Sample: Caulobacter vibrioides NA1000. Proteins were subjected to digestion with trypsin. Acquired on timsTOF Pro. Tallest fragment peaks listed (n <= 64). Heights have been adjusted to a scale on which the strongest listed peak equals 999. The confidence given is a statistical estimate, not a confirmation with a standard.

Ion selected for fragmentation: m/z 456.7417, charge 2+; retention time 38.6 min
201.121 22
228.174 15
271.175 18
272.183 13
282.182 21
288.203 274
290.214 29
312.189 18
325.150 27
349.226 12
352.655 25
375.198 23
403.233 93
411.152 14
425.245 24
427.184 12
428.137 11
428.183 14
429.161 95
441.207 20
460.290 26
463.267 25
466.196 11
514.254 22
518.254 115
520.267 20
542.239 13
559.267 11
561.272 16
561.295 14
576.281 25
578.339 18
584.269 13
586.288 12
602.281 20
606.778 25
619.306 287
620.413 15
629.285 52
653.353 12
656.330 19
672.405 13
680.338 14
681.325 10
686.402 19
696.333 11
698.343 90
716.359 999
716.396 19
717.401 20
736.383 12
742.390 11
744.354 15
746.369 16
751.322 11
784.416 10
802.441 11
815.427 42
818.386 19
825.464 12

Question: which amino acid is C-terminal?
Arginine (R).

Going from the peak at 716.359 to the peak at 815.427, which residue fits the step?
The gap amounts to 99.068; the matching residue is valine (V) at residue mass 99.068.

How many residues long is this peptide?
Its length is 8 residues.

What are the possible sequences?
* PVPTDDLR: near certain

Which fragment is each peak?
y6: 716.359
y5: 619.306
y2: 288.203
y4: 518.254
int. PTDD: 429.161
y3: 403.233
y6-18: 698.343
y7: 815.427
y5-17: 602.281
y2-17: 271.175